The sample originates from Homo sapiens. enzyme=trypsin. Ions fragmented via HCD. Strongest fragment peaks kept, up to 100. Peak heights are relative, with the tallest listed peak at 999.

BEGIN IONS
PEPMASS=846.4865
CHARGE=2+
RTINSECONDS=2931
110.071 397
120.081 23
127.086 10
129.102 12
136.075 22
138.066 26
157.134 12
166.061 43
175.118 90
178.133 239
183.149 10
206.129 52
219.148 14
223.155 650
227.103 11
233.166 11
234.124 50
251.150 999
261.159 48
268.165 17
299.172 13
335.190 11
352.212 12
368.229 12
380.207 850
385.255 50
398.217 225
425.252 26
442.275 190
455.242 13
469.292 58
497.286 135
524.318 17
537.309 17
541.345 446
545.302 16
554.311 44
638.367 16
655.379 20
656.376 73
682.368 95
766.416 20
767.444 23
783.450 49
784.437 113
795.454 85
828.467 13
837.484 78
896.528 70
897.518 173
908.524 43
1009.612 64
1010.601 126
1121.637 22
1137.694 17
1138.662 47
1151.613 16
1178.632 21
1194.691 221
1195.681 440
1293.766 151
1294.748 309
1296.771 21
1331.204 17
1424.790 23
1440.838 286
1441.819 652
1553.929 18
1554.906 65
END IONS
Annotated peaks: [(175.12, "y1"), (385.26, "y3"), (442.28, "y4"), (541.35, "y5"), (656.38, "y6"), (784.44, "y7"), (897.52, "y8"), (1010.60, "y9"), (1138.66, "y10"), (1195.68, "y11"), (1294.75, "y12"), (1441.82, "y13"), (1554.91, "y14"), (251.15, "b2"), (398.22, "b3"), (497.29, "b4"), (554.31, "b5"), (682.37, "b6"), (795.45, "b7"), (908.52, "b8"), (1151.61, "b10"), (368.23, "y3-NH3"), (425.25, "y4-NH3"), (524.32, "y5-NH3"), (1121.64, "y10-NH3"), (1178.63, "y11-NH3"), (1424.79, "y13-NH3"), (380.21, "b3-H2O"), (223.16, "a2"), (469.29, "a4"), (837.48, "precursor-H2O 2+"), (233.17, "internal LF-CO"), (261.16, "internal LF"), (268.17, "internal GPI"), (299.17, "internal GQL"), (110.07, "immonium H"), (120.08, "immonium F")]
First choice: HLFVGQLIQN(deam)VGPIR
Est. probability: 85%
Not ruled out: something unlisted, probability 15%
Monoisotopic mass: 1690.9519 Da | Mass error: +3.9 ppm | Share of listed intensity explained: 81% | From protein: N-acetyllactosaminide beta-1,3-N-acetylglucosaminyltransferase 3 (B3GNT3, Q9Y2A9) | Residues: 232-246 | Observed mass: 1690.958 Da | Order taken from the database: P13-I14